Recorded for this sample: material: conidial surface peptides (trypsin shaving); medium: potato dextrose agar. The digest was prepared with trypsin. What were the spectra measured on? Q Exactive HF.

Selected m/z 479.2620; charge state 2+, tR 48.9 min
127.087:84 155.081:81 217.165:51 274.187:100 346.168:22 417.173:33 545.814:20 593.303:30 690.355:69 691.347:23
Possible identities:
- GPIPKYPW (medium, 75%)
Assignments: 127.087 = a2, 155.081 = b2, 690.355 = y5, 593.303 = y4